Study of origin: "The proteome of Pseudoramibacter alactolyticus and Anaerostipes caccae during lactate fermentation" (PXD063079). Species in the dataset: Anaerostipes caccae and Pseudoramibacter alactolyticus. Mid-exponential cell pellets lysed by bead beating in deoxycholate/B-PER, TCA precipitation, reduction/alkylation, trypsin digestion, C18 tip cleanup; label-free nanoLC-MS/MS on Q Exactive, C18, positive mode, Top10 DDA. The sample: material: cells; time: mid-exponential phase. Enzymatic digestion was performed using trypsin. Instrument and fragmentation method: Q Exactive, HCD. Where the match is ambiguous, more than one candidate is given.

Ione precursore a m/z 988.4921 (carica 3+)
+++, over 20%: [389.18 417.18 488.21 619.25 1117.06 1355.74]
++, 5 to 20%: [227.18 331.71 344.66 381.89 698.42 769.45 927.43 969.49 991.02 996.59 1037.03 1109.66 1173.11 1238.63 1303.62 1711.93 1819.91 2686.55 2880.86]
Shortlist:
#1 [-17.0265]-QTGFAMLC[+57.0215]SSSVQEVMDLGAVAHLSTIK | 0.90
Modified residues: cyclisation to pyroglutamate on the N-terminus and carbamidomethylation on C8; Formula: C127H207N33O42S3; Calculated mass: 2962.4239 Da; Precursor mass error: +10.3 ppm; Explained intensity: 70%; Backbone bonds with an ion: 9 of 27; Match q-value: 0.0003; Source protein: Pyruvate:ferredoxin oxidoreductase (nifJ, B0MBA7); Protein positions: 135-162; Measured neutral mass: 2962.454 Da; Order not shown by the fragments: Q1-F4, L7-V12, Q13-V15, M16-D17, G19-V21, H23-K28
Assigned peaks:
389.18: a4
417.18: b4
488.21: b5
619.25: b6
698.42: y6
769.45: y7
996.59: y10
1109.66: y11
1173.11: y22²⁺
1238.63: y23²⁺
1355.74: y13
1711.93: y16